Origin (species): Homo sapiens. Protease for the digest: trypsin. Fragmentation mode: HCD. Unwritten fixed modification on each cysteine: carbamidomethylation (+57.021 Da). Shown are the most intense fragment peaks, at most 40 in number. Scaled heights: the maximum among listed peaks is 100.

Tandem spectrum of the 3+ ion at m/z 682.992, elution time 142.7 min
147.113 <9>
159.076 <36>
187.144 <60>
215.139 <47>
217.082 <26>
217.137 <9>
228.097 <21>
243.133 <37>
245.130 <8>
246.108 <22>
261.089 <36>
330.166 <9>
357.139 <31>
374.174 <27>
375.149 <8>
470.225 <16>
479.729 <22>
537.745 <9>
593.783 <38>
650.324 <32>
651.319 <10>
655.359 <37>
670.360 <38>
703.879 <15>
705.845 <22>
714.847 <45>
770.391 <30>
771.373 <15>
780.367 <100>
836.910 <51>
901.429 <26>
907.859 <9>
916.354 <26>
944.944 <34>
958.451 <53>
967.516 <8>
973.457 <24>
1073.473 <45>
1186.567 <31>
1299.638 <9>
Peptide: TGSELMEILDGMDQSHRK (0.99)
Molecular formula: C83H139N25O31S2
Intensity explained: 83%
Backbone bonds with an ion: 14 of 17
Organism: Homo sapiens
Order not shown by the fragments: Q14-R17
Annotated peaks: y1 at 147.113, b2 at 159.076, int EL-CO at 215.139, int SE at 217.082, int LM-CO at 217.137, b3-H2O at 228.097, int EL at 243.133, int LM at 245.130, b3 at 246.108, int ME at 261.089, int SEL at 330.166, b4-H2O at 357.139, int ELM at 374.174, b4 at 375.149, b5-H2O at 470.225, y8++ at 479.729, y10++ at 593.783, y11++ at 650.324, y5 at 655.359, y12-H2O++ at 705.845, y12++ at 714.847, y6 at 770.391, y13++ at 780.367, y14++ at 836.910, y7 at 901.429, y16++ at 944.944, y8 at 958.451, y17++ at 973.457, y9 at 1073.473, y10 at 1186.567, y11 at 1299.638